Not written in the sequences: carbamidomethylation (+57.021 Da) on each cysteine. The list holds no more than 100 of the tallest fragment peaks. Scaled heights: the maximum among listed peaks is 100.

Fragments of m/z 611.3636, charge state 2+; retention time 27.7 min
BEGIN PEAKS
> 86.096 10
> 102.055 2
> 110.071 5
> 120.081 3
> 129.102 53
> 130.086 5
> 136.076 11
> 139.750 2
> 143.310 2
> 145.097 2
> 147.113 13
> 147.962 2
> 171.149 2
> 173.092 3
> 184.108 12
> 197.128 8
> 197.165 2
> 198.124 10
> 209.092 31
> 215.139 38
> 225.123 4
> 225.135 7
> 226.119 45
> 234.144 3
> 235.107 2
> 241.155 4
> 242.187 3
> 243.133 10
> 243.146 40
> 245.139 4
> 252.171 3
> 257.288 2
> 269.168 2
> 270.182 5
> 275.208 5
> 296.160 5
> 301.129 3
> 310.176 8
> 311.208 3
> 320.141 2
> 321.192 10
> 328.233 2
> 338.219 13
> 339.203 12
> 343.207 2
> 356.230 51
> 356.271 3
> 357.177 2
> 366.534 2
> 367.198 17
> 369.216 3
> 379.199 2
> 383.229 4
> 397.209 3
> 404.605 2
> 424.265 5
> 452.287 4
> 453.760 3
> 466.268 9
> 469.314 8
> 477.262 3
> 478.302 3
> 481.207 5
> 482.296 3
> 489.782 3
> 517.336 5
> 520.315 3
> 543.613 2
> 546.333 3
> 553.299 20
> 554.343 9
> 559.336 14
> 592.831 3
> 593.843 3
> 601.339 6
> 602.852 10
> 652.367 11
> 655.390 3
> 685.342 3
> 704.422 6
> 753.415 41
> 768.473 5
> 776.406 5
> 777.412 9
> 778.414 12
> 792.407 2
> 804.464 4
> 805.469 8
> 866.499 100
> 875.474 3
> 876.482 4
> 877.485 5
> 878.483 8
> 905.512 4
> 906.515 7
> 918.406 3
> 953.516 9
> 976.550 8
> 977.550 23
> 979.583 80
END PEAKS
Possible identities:
  NKIITVSVGYK: confident
Chemical formula: C56H96N14O16 | Precursor error: -0.2 ppm | Intensity explained: 63% | Bond coverage: 10 of 10 | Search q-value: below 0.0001
Labelled peaks: 86.096 = immonium L/I | 129.102 = y1-18 | 130.086 = y1-17 | 136.076 = immonium Y | 147.113 = y1 | 197.128 = int(IT-18) | 215.139 = int(IT) | 225.135 = b2-18 | 226.119 = b2-17 | 242.187 = int(KI) | 243.146 = b2 | 310.176 = y2 | 328.233 = a3 | 338.219 = b3-18 | 339.203 = b3-17 | 356.230 = b3 | 367.198 = y3 | 452.287 = b4-17 | 466.268 = y4 | 469.314 = b4 | 553.299 = y5 | 554.343 = y10^2 | 602.852 = prec-17^2 | 652.367 = y6 | 753.415 = y7 | 866.499 = y8 | 979.583 = y9
Probably co-isolated: EIATTWEIKK/2 at m/z 609.84, with 243.133 = b2 | 275.208 = y2 | 517.336 = y4 | 804.464 = y6 | 905.512 = y7 | 976.550 = y8

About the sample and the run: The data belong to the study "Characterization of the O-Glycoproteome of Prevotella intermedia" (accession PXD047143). Material from Prevotella intermedia ATCC 25611 = DSM 20706 was analysed. Sample conditions: strain: ATCC 25611. The sample was digested using trypsin. The measurements were made on Orbitrap Fusion Lumos.